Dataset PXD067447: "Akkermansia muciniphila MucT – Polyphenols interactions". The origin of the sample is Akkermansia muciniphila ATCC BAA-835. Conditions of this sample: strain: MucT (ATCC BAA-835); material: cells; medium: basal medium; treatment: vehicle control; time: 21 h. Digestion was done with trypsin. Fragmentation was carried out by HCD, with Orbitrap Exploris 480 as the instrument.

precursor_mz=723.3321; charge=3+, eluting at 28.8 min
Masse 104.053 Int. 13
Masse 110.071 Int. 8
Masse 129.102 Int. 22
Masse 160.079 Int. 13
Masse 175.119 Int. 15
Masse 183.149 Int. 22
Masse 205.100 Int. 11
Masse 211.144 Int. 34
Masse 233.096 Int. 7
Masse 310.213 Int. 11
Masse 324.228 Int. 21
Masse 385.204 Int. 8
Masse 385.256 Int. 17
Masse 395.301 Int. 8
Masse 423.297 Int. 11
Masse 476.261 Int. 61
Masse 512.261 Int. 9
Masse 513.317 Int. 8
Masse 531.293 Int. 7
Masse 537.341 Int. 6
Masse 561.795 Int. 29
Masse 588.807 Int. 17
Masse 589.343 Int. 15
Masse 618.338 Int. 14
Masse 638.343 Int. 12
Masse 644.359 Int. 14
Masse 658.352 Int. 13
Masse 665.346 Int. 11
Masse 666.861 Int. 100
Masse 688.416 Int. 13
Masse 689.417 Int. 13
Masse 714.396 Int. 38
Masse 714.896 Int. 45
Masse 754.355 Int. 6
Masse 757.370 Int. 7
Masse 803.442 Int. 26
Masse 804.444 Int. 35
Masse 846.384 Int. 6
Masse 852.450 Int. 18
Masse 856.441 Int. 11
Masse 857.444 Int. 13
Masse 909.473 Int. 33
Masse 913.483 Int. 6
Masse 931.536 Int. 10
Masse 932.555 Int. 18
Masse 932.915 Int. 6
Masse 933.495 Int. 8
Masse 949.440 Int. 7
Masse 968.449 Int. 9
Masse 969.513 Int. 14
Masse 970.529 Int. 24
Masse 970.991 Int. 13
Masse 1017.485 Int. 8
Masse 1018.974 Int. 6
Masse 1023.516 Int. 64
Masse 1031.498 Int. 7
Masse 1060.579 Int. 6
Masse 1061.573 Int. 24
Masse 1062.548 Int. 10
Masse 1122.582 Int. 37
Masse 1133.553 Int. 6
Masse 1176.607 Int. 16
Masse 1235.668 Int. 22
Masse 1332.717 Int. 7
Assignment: MTADEIQNAYGKYGGQYMK
Confidence: high
Mods: none | Monoisotopic mass: 2166.9714 Da | Error: +1.4 ppm | Intensity explained: 8% | Bonds covered: 5 of 18 | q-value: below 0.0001 | Observed mass: 2166.974 Da | Order not fixed by the main ion series: A3-I6, Q7-Y10, G11-K12, Y13-K19
Peaks accounted for:
Masse 104.053 Int. 13 <immonium M>
Masse 110.071 Int. 8 <none>
Masse 129.102 Int. 22 <y1-H2O>
Masse 160.079 Int. 13 <none>
Masse 175.119 Int. 15 <none>
Masse 183.149 Int. 22 <none>
Masse 205.100 Int. 11 <a2>
Masse 211.144 Int. 34 <none>
Masse 233.096 Int. 7 <b2>
Masse 310.213 Int. 11 <none>
Masse 324.228 Int. 21 <none>
Masse 385.204 Int. 8 <none>
Masse 385.256 Int. 17 <none>
Masse 395.301 Int. 8 <none>
Masse 423.297 Int. 11 <none>
Masse 476.261 Int. 61 <none>
Masse 512.261 Int. 9 <none>
Masse 513.317 Int. 8 <none>
Masse 531.293 Int. 7 <none>
Masse 537.341 Int. 6 <none>
Masse 561.795 Int. 29 <none>
Masse 588.807 Int. 17 <none>
Masse 589.343 Int. 15 <none>
Masse 618.338 Int. 14 <none>
Masse 638.343 Int. 12 <none>
Masse 644.359 Int. 14 <none>
Masse 658.352 Int. 13 <none>
Masse 665.346 Int. 11 <none>
Masse 666.861 Int. 100 <none>
Masse 688.416 Int. 13 <none>
Masse 689.417 Int. 13 <none>
Masse 714.396 Int. 38 <none>
Masse 714.896 Int. 45 <none>
Masse 754.355 Int. 6 <y13++>
Masse 757.370 Int. 7 <none>
Masse 803.442 Int. 26 <none>
Masse 804.444 Int. 35 <none>
Masse 846.384 Int. 6 <y7>
Masse 852.450 Int. 18 <none>
Masse 856.441 Int. 11 <none>
Masse 857.444 Int. 13 <none>
Masse 909.473 Int. 33 <none>
Masse 913.483 Int. 6 <none>
Masse 931.536 Int. 10 <none>
Masse 932.555 Int. 18 <none>
Masse 932.915 Int. 6 <none>
Masse 933.495 Int. 8 <none>
Masse 949.440 Int. 7 <none>
Masse 968.449 Int. 9 <y17++>
Masse 969.513 Int. 14 <none>
Masse 970.529 Int. 24 <none>
Masse 970.991 Int. 13 <none>
Masse 1017.485 Int. 8 <none>
Masse 1018.974 Int. 6 <y18++>
Masse 1023.516 Int. 64 <none>
Masse 1031.498 Int. 7 <y9>
Masse 1060.579 Int. 6 <none>
Masse 1061.573 Int. 24 <none>
Masse 1062.548 Int. 10 <none>
Masse 1122.582 Int. 37 <none>
Masse 1133.553 Int. 6 <none>
Masse 1176.607 Int. 16 <none>
Masse 1235.668 Int. 22 <none>
Masse 1332.717 Int. 7 <none>
Further peaks fit a co-eluting peptide: LGVDEKDVIPFGR, charge 2, m/z 722.89; its peaks: 175.12 = y1, 476.26 = y4, 589.34 = y5, 688.42 = y6, 757.37 = b7, 803.44 = y7, 856.44 = b8, 931.54 = y8, 1060.58 = y9